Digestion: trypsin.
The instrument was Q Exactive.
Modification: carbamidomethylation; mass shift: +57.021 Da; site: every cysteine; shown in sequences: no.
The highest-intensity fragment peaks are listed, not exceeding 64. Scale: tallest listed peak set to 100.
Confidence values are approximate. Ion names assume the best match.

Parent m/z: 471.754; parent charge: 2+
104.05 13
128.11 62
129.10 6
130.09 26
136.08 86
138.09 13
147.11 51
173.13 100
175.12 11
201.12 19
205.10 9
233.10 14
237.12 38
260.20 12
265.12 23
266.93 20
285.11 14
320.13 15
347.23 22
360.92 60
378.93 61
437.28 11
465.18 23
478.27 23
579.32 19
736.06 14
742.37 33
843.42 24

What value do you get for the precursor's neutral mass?
Evaluating 2 × (m/z − 1.00728) gives 941.493 Da.

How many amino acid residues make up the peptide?
Length: 8 residues.

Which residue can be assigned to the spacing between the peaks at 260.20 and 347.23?
The step is 87.03; serine (S) has residue mass 87.03 and matches it.

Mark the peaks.
147.11 y1
260.20 y2
347.23 y3
478.27 y4
579.32 y5
742.37 y6
843.42 y7
201.12 b2
129.10 y1-H2O
130.09 y1-NH3
173.13 a2
205.10 internal-TM-CO
233.10 internal-TM
237.12 internal-TY-CO
265.12 internal-TY
320.13 internal-TMS
104.05 imm(M)
136.08 imm(Y)

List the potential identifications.
VTYTMSIK (0.99)